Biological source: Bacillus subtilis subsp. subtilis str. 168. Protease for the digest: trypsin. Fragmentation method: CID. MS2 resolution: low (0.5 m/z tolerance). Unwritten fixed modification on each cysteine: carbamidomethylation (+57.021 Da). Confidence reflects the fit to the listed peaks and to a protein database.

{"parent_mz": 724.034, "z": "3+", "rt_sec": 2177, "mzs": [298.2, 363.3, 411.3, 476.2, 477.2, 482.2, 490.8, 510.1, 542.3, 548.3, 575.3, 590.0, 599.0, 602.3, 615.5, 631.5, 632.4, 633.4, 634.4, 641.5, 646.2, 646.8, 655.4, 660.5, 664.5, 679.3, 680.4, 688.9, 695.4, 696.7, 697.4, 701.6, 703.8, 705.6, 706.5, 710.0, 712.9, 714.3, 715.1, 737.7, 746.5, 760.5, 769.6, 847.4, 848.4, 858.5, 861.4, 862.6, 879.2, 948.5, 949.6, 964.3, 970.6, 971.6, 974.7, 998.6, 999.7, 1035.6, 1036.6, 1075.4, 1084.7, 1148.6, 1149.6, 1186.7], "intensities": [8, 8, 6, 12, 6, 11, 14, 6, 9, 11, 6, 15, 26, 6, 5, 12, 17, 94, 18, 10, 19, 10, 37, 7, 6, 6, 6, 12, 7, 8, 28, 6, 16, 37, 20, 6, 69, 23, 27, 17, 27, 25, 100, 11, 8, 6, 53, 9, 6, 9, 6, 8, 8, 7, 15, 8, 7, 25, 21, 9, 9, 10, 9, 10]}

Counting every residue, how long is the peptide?
It has 19 residues.

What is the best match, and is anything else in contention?
  SRHTSQPADDTLDIPTFLR | 0.99

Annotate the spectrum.
363.3 = b3-18, 490.8 = b9^2, 548.3 = b10^2, 590.0 = b11-18^2, 599.0 = b11^2, 633.4 = y5, 634.4 = y5 13C, 655.4 = b12^2, 679.3 = b6-18, 688.9 = y12^2, 697.4 = b6, 703.8 = b13-18^2, 712.9 = b13^2, 737.7 = y13^2, 746.5 = y6, 760.5 = b14-18^2, 769.6 = b14^2, 847.4 = b8-18, 861.4 = y7, 862.6 = y7 13C, 964.3 = y17^2, 974.7 = y8, 998.6 = b18^2

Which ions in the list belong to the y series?
y5, y6, y7, y8, y12, y13 and y17.

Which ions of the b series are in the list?
b6, b9, b10, b11, b12, b13, b14 and b18.

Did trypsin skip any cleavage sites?
Cleavage did not occur after R2; the total is 1.